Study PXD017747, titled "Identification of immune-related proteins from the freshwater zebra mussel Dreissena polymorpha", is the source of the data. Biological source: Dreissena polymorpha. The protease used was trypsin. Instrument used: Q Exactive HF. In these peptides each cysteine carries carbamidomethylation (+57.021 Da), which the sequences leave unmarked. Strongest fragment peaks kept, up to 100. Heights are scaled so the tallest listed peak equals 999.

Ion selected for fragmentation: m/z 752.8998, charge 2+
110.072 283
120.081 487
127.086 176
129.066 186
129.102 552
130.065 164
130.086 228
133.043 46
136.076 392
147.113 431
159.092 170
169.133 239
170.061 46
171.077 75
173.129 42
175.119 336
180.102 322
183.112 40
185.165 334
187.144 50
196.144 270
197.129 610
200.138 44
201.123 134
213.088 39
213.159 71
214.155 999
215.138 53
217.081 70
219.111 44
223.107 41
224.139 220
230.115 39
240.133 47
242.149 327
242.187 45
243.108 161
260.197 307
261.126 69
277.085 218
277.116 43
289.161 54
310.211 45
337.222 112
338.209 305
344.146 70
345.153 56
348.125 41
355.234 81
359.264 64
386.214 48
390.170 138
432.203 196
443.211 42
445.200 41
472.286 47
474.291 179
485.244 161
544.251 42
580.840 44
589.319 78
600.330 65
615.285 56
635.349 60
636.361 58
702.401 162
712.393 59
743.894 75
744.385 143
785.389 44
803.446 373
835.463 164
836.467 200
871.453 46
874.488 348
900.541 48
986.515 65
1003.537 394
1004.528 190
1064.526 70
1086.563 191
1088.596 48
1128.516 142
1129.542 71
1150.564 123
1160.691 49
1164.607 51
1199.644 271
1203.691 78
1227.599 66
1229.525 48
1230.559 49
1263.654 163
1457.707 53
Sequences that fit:
* QILM[Oxidation]EATLN[Deamidated]DVIK	0.99
Molecular formula: C65H113N15O23S; Precursor mass error: -0.3 ppm; Intensity explained: 48%; Bond coverage: 11 of 12; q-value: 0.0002; Protein: Uncharacterized protein (DPMN_135829, A0A9D4JC29); Protein's organism: Dreissena polymorpha; Precursor neutral mass: 1503.785 Da; Stretches of unproven order: Q1-I2
Fragment assignments: 129.10 y1-H2O | 130.09 y1-NH3 | 147.11 y1 | 214.16 a2 | 224.14 b2-H2O | 242.15 b2 | 242.19 y2-H2O | 260.20 y2 | 337.22 b3-H2O | 338.21 b3-NH3 | 344.15 int. LN[Deamidated]D | 348.13 int. M[Oxidation]EA | 355.23 b3 | 359.26 y3 | 390.17 int. LM[Oxidation]E | 443.21 int. LN[Deamidated]DV | 474.29 y4 | 485.24 b4-NH3 | 589.32 y5 | 702.40 y6 | 743.89 precursor-H2O²⁺ | 744.39 precursor-NH3²⁺ | 785.39 b7-H2O | 803.45 y7 | 874.49 y8 | 1003.54 y9 | 1086.56 y10-CH4SO | 1128.52 b10-H2O | 1150.56 y10 | 1199.64 y11-CH4SO | 1227.60 b11-H2O | 1263.65 y11